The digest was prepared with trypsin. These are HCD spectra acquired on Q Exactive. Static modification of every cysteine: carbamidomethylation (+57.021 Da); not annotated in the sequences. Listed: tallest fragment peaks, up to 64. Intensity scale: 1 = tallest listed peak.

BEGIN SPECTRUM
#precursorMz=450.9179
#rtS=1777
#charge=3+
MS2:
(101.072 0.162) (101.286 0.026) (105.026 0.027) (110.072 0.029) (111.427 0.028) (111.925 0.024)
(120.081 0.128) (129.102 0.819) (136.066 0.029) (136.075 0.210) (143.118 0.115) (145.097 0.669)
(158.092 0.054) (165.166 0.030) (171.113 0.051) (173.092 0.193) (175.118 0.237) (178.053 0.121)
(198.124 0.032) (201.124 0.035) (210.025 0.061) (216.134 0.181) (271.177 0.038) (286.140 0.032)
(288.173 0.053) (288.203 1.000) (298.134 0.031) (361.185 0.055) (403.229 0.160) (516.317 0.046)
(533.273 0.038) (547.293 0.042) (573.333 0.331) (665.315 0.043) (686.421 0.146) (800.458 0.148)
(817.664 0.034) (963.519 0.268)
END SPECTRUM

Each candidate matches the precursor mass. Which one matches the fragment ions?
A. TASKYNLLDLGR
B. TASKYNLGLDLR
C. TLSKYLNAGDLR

Final answer: B, TASKYNLGLDLR.

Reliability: confident
Peaks accounted for: 288.203 y2, 145.097 a2, 573.333 y5, 963.519 y8, 175.118 y1, 136.075 imm(Y), 173.092 b2, 216.134 internal SK, 403.229 y3, 800.458 y7, 686.421 y6, 143.118 internal LG-CO, 158.092 y1-NH3, 171.113 internal LG, 516.317 y4, 665.315 b6, 271.177 y2-NH3, 533.273 b5-H2O, 286.140 internal GLD, 198.124 internal SK-H2O